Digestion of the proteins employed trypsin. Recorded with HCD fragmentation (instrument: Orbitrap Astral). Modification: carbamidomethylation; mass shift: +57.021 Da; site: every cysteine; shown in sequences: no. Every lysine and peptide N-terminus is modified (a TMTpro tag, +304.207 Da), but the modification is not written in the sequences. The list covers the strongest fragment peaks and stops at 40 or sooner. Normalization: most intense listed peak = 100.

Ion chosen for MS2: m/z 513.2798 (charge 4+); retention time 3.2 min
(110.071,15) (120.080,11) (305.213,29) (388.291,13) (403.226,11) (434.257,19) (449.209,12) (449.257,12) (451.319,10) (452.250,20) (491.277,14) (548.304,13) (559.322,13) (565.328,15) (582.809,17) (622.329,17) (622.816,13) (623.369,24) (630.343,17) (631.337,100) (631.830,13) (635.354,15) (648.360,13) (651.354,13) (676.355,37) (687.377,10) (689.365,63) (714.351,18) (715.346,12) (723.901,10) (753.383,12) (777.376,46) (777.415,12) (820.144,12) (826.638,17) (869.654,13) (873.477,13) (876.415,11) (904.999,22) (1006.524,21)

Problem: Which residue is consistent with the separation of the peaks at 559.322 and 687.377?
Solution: For a gap of 128.055, the match is glutamine (Q), with residue mass 128.059.

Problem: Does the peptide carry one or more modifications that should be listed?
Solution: The answer is no.

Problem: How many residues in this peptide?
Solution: 17 amino acid residues.

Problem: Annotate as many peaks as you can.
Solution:
559.32  y5
687.38  y6 +Q
873.48  y8 +SV
582.81  y11^2 +PGH
631.34  y12^2 +P
434.26  b1 +E
491.28  b2 +G
548.30  b3 +G
676.36  b4 +Q
622.33  y12-18^2
622.82  y12-17^2
648.36  a4
110.07  imm H
305.21  whole tag

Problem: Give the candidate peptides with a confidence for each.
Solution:
#1 EGGQLPPGHSVQDGVLR 99%

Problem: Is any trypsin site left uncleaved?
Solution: None.

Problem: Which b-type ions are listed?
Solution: b1, b2, b3 and b4.